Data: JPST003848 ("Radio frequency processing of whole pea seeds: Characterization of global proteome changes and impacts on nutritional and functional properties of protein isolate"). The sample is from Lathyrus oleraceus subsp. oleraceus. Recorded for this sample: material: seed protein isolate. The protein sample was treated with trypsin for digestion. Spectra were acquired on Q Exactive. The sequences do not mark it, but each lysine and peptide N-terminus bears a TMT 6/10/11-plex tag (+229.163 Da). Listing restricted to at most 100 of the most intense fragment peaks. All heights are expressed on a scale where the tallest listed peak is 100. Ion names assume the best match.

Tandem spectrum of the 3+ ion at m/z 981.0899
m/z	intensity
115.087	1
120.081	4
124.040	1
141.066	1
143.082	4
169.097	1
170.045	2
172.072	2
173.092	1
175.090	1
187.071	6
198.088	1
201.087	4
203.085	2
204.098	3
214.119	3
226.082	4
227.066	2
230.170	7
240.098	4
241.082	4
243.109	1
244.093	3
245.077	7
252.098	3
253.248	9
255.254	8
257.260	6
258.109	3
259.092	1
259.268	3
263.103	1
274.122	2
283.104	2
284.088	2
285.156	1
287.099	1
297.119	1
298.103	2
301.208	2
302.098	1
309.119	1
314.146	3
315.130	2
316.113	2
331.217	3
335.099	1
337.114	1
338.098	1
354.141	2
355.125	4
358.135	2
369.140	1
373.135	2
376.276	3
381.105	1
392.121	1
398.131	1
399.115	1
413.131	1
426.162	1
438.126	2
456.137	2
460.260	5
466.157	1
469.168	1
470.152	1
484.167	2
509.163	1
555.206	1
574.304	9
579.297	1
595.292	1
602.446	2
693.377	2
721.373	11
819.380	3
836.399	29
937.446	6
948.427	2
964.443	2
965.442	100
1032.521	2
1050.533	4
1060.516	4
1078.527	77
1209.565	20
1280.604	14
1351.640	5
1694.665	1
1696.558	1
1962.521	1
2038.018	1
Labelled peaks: b6+ at 965.442, b7+ at 1078.527, b5+ at 836.399, b8+ at 1209.565, b9+ at 1280.604, b4+ at 721.373, b3+ at 574.304, intact tag at 230.170, int. DE at 245.077, y2-NH3+ at 187.071, a6+ at 937.446, b10+ at 1351.640, b2+ at 460.260, imm(F) at 120.081, int. AA at 143.082, int. EE-H2O at 241.082, int. EQ-H2O at 240.098, int. EN-H2O at 226.082, a7+ at 1050.533, int. AE at 201.087, b7-H2O+ at 1060.516, b5-NH3+ at 819.380, int. AAA at 214.119, int. EN at 244.093, y2+ at 204.098, b1+ at 331.217, int. EQ at 258.109, y3-H2O+ at 314.146, int. MA at 203.085, int. EDG-H2O at 284.088, int. DE-H2O at 227.066, int. GENG at 358.135, a4+ at 693.377, int. NG at 172.072, y3-NH3+ at 315.130, int. AED at 316.113, int. AED-H2O at 298.103, int. AEDG at 373.135, int. MAA at 274.122, int. NGD at 287.099, int. FD at 263.103, int. AA-CO at 115.087, int. AAAA at 285.156, int. MA-CO at 175.090, int. EDG at 302.098, int. AE-CO at 173.092, int. EE at 259.092, int. QN at 243.109
Candidates, best first:
1) TENFDELMAAAAAEDGENGDAEEQNA (90%)
Modifications: only the fixed ones
Chemical formula: C116[13C]4H182N31[15N]O52S
Monoisotopic mass: 2940.2406 Da
Precursor error: +2.5 ppm
Bond coverage: 11 of 25
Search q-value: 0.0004
Protein: DNA/RNA-binding protein Alba-like domain-containing protein (KIW84_058295, A0A9D5AJB3)
Residues: 108-133
Species: Pisum sativum
Precursor neutral mass: 2940.248 Da
Residues whose order the peaks leave open: A11-Q24, N25-A26